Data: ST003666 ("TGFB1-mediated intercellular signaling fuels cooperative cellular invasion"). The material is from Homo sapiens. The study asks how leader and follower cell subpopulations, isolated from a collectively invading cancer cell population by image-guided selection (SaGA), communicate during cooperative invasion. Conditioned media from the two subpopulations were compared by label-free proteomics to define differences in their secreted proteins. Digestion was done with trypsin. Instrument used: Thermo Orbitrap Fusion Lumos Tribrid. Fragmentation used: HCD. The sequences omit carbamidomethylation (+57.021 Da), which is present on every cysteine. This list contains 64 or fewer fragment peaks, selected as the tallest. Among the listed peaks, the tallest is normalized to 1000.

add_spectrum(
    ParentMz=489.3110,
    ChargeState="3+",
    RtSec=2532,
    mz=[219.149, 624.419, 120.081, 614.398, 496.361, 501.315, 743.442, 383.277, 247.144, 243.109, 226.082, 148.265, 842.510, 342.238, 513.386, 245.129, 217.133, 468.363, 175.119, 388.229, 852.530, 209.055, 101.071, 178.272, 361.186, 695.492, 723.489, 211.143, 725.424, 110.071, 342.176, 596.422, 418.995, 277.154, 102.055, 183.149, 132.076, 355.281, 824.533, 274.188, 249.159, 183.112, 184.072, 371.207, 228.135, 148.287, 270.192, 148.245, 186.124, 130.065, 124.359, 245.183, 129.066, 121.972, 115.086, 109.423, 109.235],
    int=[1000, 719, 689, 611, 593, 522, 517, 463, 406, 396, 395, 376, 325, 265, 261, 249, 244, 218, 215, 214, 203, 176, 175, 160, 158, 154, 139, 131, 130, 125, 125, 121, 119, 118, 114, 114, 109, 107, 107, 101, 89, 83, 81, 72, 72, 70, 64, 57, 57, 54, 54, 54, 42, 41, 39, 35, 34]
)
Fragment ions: imm Q (101.071), imm E (102.055), y1 (175.119), internal QV (228.135), b2 (270.192), y2 (274.188), a3 (355.281), y3-NH3 (371.207), b3 (383.277), y3 (388.229), a4 (468.363), b4 (496.361), y4 (501.315), a5 (596.422), y5 (614.398), b5 (624.419), a6 (695.492), b6 (723.489), y6-H2O (725.424), y6 (743.442), a7 (824.533), y7 (842.510), b7 (852.530)
Leading candidate: RILLQVEILNVR - 99%
Modifications: none
Chemical formula: C66H120N20O17
Theoretical neutral mass: 1464.9140 Da
Intensity explained: 48%
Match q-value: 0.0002
Order not shown by the fragments: R1-I2